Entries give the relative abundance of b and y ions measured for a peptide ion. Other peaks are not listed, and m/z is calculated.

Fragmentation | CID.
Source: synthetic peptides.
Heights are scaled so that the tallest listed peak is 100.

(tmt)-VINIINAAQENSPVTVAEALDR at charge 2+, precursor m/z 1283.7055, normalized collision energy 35
403.230=2% y3
442.323=23% b2
474.267=24% y4
556.366=85% b3
603.310=8% y5
669.450=88% b4
674.347=44% y6
764.884=3% y14(2+)
773.415=15% y7
782.534=73% b5
874.463=35% y8
896.577=67% b6
949.484=3% y18(2+)
967.614=80% b7
973.531=5% y9
1038.651=61% b8
1070.584=80% y10
1157.616=41% y11
1166.709=43% b9
1271.659=35% y12
1295.752=23% b10
1400.702=46% y13
1409.795=32% b11
1496.827=53% b12
1528.760=46% y14
1593.880=1% b13
1599.797=87% y15
1670.834=51% y16
1692.948=24% b14
1784.877=100% y17
1793.996=9% b15
1893.064=21% b16
1897.961=72% y18
1964.101=10% b17

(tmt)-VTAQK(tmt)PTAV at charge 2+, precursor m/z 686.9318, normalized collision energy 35
329.239=27% b1
387.224=7% y4
430.286=16% b2
493.824=100% b5(2+)
501.323=12% b3
542.350=3% b6(2+)
592.874=33% b7(2+)
628.392=71% b8(2+)
629.382=30% b4
744.482=22% y5
872.540=17% y6
943.577=20% y7
986.640=22% b5
1044.625=70% y8

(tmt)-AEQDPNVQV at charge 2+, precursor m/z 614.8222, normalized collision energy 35
246.145=28% y2
345.213=3% y3
556.309=34% y5
558.308=4% b3
671.336=1% y6
673.335=19% b4
884.431=16% b6
983.500=100% b7

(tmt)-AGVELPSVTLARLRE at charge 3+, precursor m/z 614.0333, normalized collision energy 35
301.207=2% b1
358.229=3% b2
417.246=3% y3
429.761=4% y7(2+)
457.297=6% b3
571.338=100% y10(2+)
586.340=26% b4
627.880=20% y11(2+)
692.401=2% y12(2+)
699.424=33% b5
712.427=9% b12(2+)
741.936=5% y13(2+)
768.969=4% b13(2+)
770.446=8% y14(2+)
858.516=2% y7
883.509=4% b7
982.577=1% b8
1141.669=1% y10

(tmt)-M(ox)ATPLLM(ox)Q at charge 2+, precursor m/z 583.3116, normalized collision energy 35
294.112=55% y2
407.196=33% y3
448.243=6% b2
520.280=47% y4
549.290=58% b3
617.333=58% y5
718.380=4% y6
759.427=46% b5
789.417=1% y7
872.511=100% b6
1019.547=70% b7

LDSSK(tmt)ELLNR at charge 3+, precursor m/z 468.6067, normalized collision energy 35
175.119=4% y1
229.118=15% b2
258.169=1% y4(2+)
289.162=9% y2
316.150=4% b3
322.690=2% y5(2+)
380.724=22% b5(2+)
402.246=51% y3
403.182=13% b4
445.245=23% b6(2+)
501.787=38% b7(2+)
515.330=24% y4
544.835=12% y7(2+)
558.329=9% b8(2+)
588.351=100% y8(2+)
615.351=5% b9(2+)
644.373=32% y5
645.864=25% y9(2+)

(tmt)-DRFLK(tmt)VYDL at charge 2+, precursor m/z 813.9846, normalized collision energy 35
345.197=1% b1
559.858=5% b5(2+)
609.392=4% b6(2+)
641.890=14% y8(2+)
690.924=6% b7(2+)
748.437=100% b8(2+)
1126.671=2% y7
1282.772=1% y8

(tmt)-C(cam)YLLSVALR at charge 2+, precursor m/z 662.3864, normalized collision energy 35
229.658=4% y4(2+)
273.174=1% y5(2+)
288.203=5% y2
329.716=2% y6(2+)
359.240=9% y3
390.201=55% b1
458.309=10% y4
467.790=1% y8(2+)
545.341=32% y5
553.264=55% b2
658.425=11% y6
666.348=44% b3
771.509=40% y7
779.432=58% b4
866.464=53% b5
934.572=85% y8
965.533=32% b6
1036.570=100% b7
1149.654=45% b8

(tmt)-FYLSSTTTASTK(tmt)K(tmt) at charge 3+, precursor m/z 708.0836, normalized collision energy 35
367.270=6% y2(2+)
376.276=23% y1
377.239=32% b1
417.794=10% y3(2+)
461.310=19% y4(2+)
496.829=22% y5(2+)
540.302=33% b2
547.353=22% y6(2+)
597.877=9% y7(2+)
648.400=10% y8(2+)
653.386=30% b3
691.916=26% y9(2+)
733.534=13% y2
735.432=72% y10(2+)
740.418=14% b4
791.974=34% y11(2+)
827.450=7% b5
834.581=12% y3
873.506=100% y12(2+)
921.613=27% y4
928.498=6% b6
992.650=11% y5
1029.545=3% b7
1093.698=4% y6
1130.593=2% b8
1194.746=6% y7
1201.630=5% b9
1288.662=4% b10
1295.793=1% y8
1382.826=2% y9
1389.710=1% b11
1469.858=3% y10

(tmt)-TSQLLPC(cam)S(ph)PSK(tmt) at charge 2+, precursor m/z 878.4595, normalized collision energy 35
331.218=3% b1
376.276=17% y1
418.250=2% b2
444.198=2% y5(2+)
463.308=2% y2
546.308=7% b3
560.361=70% y3
659.393=28% b4
713.354=7% y10(2+)
727.359=2% y4
772.477=100% b5
869.529=22% b6
887.390=10% y5
984.442=42% y6
1029.560=4% b7
1097.526=8% y7
1196.558=1% b8
1210.610=4% y8
1380.643=2% b10

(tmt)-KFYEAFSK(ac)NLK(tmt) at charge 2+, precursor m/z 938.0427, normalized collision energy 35
358.265=3% b1
376.276=99% y1
489.360=35% y2
504.308=30% y6(2+)
505.334=26% b2
508.276=4% b6(2+)
551.792=2% b7(2+)
603.403=32% y3
604.348=6% y8(2+)
636.845=5% b8(2+)
668.397=16% b3
685.880=15% y9(2+)
693.866=13% b9(2+)
750.408=20% b10(2+)
759.414=8% y10(2+)
773.508=33% y4
797.440=54% b4
860.540=100% y5
868.477=38% b5
1007.609=37% y6
1015.545=31% b6
1078.646=66% y7
1102.577=15% b7
1207.688=27% y8
1272.683=26% b8
1370.752=29% y9
1386.725=30% b9
1499.810=56% b10
1517.820=26% y10

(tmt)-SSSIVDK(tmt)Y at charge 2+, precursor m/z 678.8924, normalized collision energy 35
317.202=4% b1
404.234=5% b2
491.266=11% b3
539.339=100% y2
588.355=45% b7(2+)
604.350=15% b4
654.366=14% y3
703.419=11% b5
753.434=15% y4
818.446=94% b6
866.518=7% y5
953.551=7% y6
1040.583=10% y7